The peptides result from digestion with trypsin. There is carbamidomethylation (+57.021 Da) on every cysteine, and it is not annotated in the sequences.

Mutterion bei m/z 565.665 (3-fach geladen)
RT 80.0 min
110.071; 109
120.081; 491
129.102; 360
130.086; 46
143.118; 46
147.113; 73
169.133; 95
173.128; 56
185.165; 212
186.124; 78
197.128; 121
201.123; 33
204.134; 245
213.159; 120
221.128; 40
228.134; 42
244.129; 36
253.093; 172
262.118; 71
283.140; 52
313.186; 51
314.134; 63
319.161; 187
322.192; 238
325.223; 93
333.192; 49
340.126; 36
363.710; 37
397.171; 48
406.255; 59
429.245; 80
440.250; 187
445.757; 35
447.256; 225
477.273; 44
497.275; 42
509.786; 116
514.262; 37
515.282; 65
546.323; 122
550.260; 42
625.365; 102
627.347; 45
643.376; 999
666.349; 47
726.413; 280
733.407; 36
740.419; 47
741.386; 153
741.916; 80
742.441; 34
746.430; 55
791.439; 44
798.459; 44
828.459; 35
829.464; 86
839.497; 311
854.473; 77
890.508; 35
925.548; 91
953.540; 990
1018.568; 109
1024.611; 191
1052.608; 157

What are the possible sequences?
1. VLIREDLNVPVKDGK 99%

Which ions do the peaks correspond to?
y1-H2O+ = 129.102 | y1-NH3+ = 130.086 | y1+ = 147.113 | internal VP-CO = 169.133 | a2+ = 185.165 | y2-H2O+ = 186.124 | internal VP = 197.128 | y2+ = 204.134 | b2+ = 213.159 | internal LN = 228.134 | internal KD = 244.129 | y6-H2O++ = 313.186 | y3+ = 319.161 | y6++ = 322.192 | internal PVK = 325.223 | b6++ = 363.710 | y4-H2O+ = 429.245 | internal PVKD = 440.250 | y4+ = 447.256 | b8++ = 477.273 | internal PVKDG = 497.275 | internal IRED = 514.262 | y5+ = 546.323 | y6-H2O+ = 625.365 | y6+ = 643.376 | b6+ = 726.413 | y13-NH3++ = 733.407 | y13++ = 741.916 | y7+ = 742.441 | b13++ = 746.430 | y14++ = 798.459 | b7+ = 839.497 | a8+ = 925.548 | b8+ = 953.540 | a9+ = 1024.611 | b9+ = 1052.608

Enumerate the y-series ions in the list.
y1, y2, y3, y4, y5, y6, y7, y13 and y14.

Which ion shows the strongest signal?
That's y6+ at m/z 643.376, in other words the last 6 residues (PVKDGK), charge 1+.